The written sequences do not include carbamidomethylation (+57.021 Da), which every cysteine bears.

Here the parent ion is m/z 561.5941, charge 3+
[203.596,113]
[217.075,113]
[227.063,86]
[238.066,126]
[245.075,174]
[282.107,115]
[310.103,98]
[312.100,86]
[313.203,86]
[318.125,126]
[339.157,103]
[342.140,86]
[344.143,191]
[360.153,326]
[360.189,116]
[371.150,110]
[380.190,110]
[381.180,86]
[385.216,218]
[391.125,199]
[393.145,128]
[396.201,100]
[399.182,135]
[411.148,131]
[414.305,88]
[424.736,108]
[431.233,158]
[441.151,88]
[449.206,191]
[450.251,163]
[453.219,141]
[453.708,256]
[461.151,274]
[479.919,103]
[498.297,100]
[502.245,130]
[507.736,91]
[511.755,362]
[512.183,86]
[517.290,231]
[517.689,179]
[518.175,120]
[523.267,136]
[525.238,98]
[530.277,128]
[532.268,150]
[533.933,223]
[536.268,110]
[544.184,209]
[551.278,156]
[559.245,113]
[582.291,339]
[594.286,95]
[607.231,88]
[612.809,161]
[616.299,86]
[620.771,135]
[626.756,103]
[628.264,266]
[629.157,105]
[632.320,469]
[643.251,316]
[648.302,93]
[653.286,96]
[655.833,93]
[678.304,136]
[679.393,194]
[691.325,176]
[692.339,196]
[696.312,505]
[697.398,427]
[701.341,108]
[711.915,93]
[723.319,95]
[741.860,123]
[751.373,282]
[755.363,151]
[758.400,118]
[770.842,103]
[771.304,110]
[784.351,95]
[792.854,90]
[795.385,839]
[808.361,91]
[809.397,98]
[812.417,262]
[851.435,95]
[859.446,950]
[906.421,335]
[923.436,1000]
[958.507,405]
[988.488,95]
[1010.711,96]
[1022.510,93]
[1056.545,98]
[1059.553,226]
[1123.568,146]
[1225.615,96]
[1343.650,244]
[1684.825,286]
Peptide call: VDEDTTVQVDMM[Oxidation]KR
Match probability: 0.95
Close rivals: VDEDTTVQVDM[Oxidation]MKR (0.05)
Modified residues: oxidation on M12
Calculated monoisotopic mass: 1681.7651 Da
Bond coverage: 8 of 13
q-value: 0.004
Precursor neutral mass: 1681.760 Da
Order not fixed by the main ion series: V1-E3, D10-M11, M12-R14
Matched peaks (best match): y3 +M[Oxidation]KR = 450.251, y5 +DM = 696.312, y6 +V = 795.385, y7 +Q = 923.436, y8 +V = 1022.510, y8(2+) = 511.755, y9 +T = 1123.568, y10(2+) +T = 612.809, b3 +VDE = 344.143, y4-CH4SO = 517.290, y5-CH4SO = 632.320, y5-H2O = 678.304, y7-NH3 = 906.421, y7-H2O(2+) = 453.219, y7-NH3(2+) = 453.708, y8-CH4SO = 958.507, y9-CH4SO = 1059.553, b6-H2O = 643.251, int(DEDT) = 461.151
Probably mixed in: GKWDKPFEAQLTHK [z=3] - y3 = 385.216, y6 = 697.398, b7 = 859.446, b8 = 988.488

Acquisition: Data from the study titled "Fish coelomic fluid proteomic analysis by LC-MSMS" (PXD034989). Protein cleavage by trypsin. The measurements were made on timsTOF Pro.